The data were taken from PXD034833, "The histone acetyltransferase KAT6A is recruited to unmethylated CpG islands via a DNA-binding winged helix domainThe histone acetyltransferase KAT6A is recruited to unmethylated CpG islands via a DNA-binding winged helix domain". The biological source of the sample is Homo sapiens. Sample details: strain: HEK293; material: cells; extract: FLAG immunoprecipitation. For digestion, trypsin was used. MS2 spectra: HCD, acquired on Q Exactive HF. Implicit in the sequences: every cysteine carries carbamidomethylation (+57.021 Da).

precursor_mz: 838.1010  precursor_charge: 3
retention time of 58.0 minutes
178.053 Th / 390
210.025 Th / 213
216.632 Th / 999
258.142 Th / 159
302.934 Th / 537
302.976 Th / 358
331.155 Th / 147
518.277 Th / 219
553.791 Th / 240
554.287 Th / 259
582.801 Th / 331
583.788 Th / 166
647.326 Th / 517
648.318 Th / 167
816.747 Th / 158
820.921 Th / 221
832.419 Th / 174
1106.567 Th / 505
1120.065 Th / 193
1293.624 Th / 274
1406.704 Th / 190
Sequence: HRLVNACLAEELPHIHAFEQK
ID confidence: fairly high, 90%
PTMs: only the fixed ones
Elemental formula: C111H174N34O31S
Theoretical neutral mass: 2511.2805 Da
Error: +0.3 ppm
Matched intensity: 44%
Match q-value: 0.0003
Source protein: BolA-like protein 2 (BOLA2, Q9H3K6)
Location: 53-73
Taxon: Homo sapiens
Measured neutral mass: 2511.281 Da
Stretches of unproven order: H1-A9, P13-H14, I15-K21
Fragment assignments:
178.053 Th / 390 [unknown]
210.025 Th / 213 [unknown]
216.632 Th / 999 [unknown]
258.142 Th / 159 [y2-17]
302.934 Th / 537 [unknown]
302.976 Th / 358 [unknown]
331.155 Th / 147 [unknown]
518.277 Th / 219 [b9^2]
553.791 Th / 240 [y9^2]
554.287 Th / 259 [unknown]
582.801 Th / 331 [b10^2]
583.788 Th / 166 [unknown]
647.326 Th / 517 [b11^2]
648.318 Th / 167 [unknown]
816.747 Th / 158 [unknown]
820.921 Th / 221 [b14^2]
832.419 Th / 174 [parent-17^3]
1106.567 Th / 505 [y9]
1120.065 Th / 193 [unknown]
1293.624 Th / 274 [b11]
1406.704 Th / 190 [b12]